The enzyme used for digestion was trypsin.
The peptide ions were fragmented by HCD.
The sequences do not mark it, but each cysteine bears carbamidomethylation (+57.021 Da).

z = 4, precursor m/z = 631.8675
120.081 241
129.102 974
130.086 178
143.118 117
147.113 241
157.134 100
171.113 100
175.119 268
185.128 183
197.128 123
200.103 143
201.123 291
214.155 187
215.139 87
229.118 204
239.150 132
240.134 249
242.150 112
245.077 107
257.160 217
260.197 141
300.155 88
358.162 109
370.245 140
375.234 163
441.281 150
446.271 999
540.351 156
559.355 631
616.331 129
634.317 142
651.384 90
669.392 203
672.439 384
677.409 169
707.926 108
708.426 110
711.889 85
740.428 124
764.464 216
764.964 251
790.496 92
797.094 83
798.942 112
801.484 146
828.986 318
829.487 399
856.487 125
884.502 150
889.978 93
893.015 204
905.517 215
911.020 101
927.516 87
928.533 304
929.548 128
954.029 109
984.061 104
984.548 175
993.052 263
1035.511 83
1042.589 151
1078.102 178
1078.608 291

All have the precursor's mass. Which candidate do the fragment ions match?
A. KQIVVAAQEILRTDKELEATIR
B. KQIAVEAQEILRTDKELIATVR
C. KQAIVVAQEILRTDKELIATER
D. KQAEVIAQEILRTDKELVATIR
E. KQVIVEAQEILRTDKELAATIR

B, peptide KQIAVEAQEILRTDKELIATVR.

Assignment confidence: 0.99
Matched peaks:
* 120.081 = b2-H2O²⁺
* 143.118 = int. AV-CO
* 157.134 = int. IA-CO
* 171.113 = int. AV
* 175.119 = y1
* 185.128 = int. IA
* 200.103 = int. AQ
* 201.123 = int. TV
* 214.155 = int. QI-CO
* 229.118 = int. VE
* 239.150 = b2-H2O
* 240.134 = b2-NH3
* 242.150 = int. QI
* 257.160 = b2
* 300.155 = int. AVE
* 370.245 = b3
* 375.234 = y3
* 441.281 = b4
* 446.271 = y4
* 540.351 = b5
* 559.355 = y5
* 651.384 = y11²⁺
* 669.392 = b6
* 672.439 = y6
* 707.926 = y12²⁺
* 708.426 = y12²⁺ isotope
* 740.428 = b7
* 764.464 = y13²⁺
* 764.964 = y13²⁺ isotope
* 801.484 = y7
* 828.986 = y14²⁺
* 829.487 = y14²⁺ isotope
* 884.502 = y15-NH3²⁺
* 893.015 = y15²⁺
* 928.533 = y16²⁺
* 984.548 = y17-NH3²⁺
* 993.052 = y17²⁺
* 1042.589 = y18²⁺
* 1078.102 = y19²⁺
* 1078.608 = y19²⁺ isotope